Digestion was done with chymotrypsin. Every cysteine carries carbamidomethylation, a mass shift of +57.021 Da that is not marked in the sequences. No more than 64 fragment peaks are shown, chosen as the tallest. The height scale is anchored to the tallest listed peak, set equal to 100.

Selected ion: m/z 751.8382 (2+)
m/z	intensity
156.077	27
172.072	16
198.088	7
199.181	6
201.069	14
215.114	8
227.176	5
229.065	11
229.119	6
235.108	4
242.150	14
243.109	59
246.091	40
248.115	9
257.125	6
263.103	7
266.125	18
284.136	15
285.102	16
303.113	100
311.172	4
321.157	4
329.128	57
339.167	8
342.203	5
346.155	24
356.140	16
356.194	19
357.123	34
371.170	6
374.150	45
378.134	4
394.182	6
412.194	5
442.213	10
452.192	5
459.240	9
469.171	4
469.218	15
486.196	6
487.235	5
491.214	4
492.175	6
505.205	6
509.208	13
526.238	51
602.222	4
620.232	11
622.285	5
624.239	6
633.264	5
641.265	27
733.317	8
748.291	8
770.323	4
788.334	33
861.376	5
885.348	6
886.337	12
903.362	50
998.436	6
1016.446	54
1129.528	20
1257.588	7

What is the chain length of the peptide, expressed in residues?
Peptide length = 14 residues.

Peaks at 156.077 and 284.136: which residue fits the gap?
The spacing of 128.059 matches glutamine (Q), whose residue mass is 128.059.

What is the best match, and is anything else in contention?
{"MNGAIIDFDGGQQH": "confident"}

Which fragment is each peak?
y1 +H (156.077) | y2 +Q (284.136) | y3 +Q (412.194) | y4 +G (469.218) | y5 +G (526.238) | y6 +D (641.265) | y7 +F (788.334) | y8 +D (903.362) | y9 +I (1016.446) | y10 +I (1129.528) | y12 +GA (1257.588) | b2 +MN (246.091) | b3 +G (303.113) | b4 +A (374.150) | b5 +I (487.235) | y2-H2O (266.125) | y3-H2O (394.182) | y5-NH3 (509.208) | y6-NH3 (624.239) | y7-H2O (770.323) | y8-H2O (885.348) | y8-NH3 (886.337) | y9-H2O (998.436) | b2-NH3 (229.065) | b3-H2O (285.102) | b4-H2O (356.140) | b4-NH3 (357.123) | a4 (346.155) | a5 (459.240) | internal NG (172.072) | internal II-CO (199.181) | internal II (227.176) | internal ID (229.119) | internal DF-CO (235.108) | internal GAI (242.150) | internal NGA (243.109) | internal QQ (257.125) | internal DF (263.103) | internal IID (342.203) | internal NGAI (356.194) | internal GGQQ (371.170) | internal IDFD (491.214)

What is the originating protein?
Uncharacterized oxidoreductase F53C11.3 (decr-1.1, Q93761), residues 262 to 275.

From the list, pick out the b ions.
b2, b3, b4 and b5.

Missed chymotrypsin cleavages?
Yes, 1: after F8.

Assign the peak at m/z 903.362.
m/z 903.362, ion y8, the last 8 residues (DFDGGQQH), charge 1+.